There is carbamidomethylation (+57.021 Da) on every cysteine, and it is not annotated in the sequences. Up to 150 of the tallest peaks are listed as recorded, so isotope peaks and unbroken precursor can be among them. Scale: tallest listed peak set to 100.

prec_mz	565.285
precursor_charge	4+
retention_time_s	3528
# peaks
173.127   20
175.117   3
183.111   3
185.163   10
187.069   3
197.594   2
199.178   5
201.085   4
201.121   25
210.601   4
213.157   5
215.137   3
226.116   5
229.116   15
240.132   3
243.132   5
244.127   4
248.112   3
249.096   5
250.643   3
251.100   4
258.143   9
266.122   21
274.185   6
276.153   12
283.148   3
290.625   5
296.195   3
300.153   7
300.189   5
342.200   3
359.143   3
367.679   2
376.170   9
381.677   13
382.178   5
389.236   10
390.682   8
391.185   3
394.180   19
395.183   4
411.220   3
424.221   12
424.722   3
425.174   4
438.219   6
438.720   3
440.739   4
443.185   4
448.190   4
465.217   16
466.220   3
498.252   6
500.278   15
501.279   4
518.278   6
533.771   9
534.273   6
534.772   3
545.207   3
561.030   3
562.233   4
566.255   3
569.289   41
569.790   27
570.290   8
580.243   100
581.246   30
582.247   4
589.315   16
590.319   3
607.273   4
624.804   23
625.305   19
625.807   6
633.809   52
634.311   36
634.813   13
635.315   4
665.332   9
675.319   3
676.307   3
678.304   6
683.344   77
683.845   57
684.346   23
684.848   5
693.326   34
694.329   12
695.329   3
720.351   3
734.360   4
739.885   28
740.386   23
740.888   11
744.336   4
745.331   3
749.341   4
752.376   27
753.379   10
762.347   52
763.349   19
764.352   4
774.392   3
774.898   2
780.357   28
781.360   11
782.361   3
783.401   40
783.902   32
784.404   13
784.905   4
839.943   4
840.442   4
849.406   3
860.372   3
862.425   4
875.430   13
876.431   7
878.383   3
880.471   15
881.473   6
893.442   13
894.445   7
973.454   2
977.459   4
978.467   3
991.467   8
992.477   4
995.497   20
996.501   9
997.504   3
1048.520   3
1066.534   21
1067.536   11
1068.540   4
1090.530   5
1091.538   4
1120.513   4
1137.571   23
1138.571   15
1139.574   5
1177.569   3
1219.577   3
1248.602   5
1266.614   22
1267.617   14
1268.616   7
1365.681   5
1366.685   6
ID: HQQADLSLVEAADKYAELEK
Estimated probability: 99%
Modified residues: none
Chemical formula: C98H156N26O35
Theoretical neutral mass: 2257.1226 Da
Bond coverage: 17 of 19
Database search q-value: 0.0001
Peak labels:
173.127	int LS-CO
183.111	int LS-H2O
185.163	int LV-CO
187.069	int AD
197.594	b3²⁺
201.085	int EA
201.121	int LS
213.157	int LV
215.137	int EL-CO
229.116	int DL
243.132	int EL
244.127	int DK
248.112	b2-H2O
249.096	b2-NH3
258.143	y2-H2O
266.122	b2
276.153	y2
290.625	b5²⁺
300.153	int ADL
300.189	int SLV
342.200	int LVE
376.170	b3-H2O
381.677	b7-H2O²⁺
382.178	b7-H2O²⁺ M+1
389.236	y3
390.682	b7²⁺
391.185	b7²⁺ M+1
394.180	b3
395.183	b3 M+1
438.219	b8-H2O²⁺
438.720	b8-H2O²⁺ M+1
440.739	y7²⁺
443.185	int QQAD
448.190	b4-NH3
465.217	b4
466.220	b4 M+1
498.252	y8²⁺
518.278	y4
533.771	y9²⁺
534.273	y9²⁺ M+1
534.772	y9²⁺ M+2
561.030	precursor-NH3⁴⁺
562.233	b5-H2O
569.289	y10²⁺
569.790	y10²⁺ M+1
570.290	y10²⁺ M+2
580.243	b5
581.246	b5 M+1
582.247	b5 M+2
589.315	y5
590.319	y5 M+1
624.804	y11-H2O²⁺
625.305	y11-H2O²⁺ M+1
625.807	y11-H2O²⁺ M+2
633.809	y11²⁺
634.311	y11²⁺ M+1
634.813	y11²⁺ M+2
635.315	y11²⁺ M+3
665.332	a6
675.319	b6-H2O
676.307	b6-NH3
683.344	y12²⁺
683.845	y12²⁺ M+1
684.346	y12²⁺ M+2
684.848	y12²⁺ M+3
693.326	b6
694.329	b6 M+1
695.329	b6 M+2
734.360	y6-H2O
739.885	y13²⁺
740.386	y13²⁺ M+1
740.888	y13²⁺ M+2
752.376	y6
753.379	precursor³⁺
762.347	b7-H2O
763.349	b7-H2O M+1
764.352	b7-H2O M+2
774.392	y14-H2O²⁺
774.898	y14-H2O²⁺ M+1
780.357	b7
781.360	b7 M+1
782.361	b7 M+2
783.401	y14²⁺
783.902	y14²⁺ M+1
784.404	y14²⁺ M+2
784.905	y14²⁺ M+3
839.943	y15²⁺
840.442	y15²⁺ M+1
875.430	b8-H2O
876.431	b8-H2O M+1
880.471	y7
881.473	y7 M+1
893.442	b8
894.445	b8 M+1
995.497	y8
996.501	y8 M+1
997.504	y8 M+2
1048.520	y9-H2O
1066.534	y9
1067.536	y9 M+1
1068.540	y9 M+2
1137.571	y10
1138.571	y10 M+1
1139.574	y10 M+2
1248.602	y11-H2O
1266.614	y11
1267.617	y11 M+1
1268.616	y11 M+2
1365.681	y12
1366.685	y12 M+1

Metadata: Digestion enzyme: trypsin. Acquisition details: instrument Orbitrap Fusion Lumos, fragmentation HCD.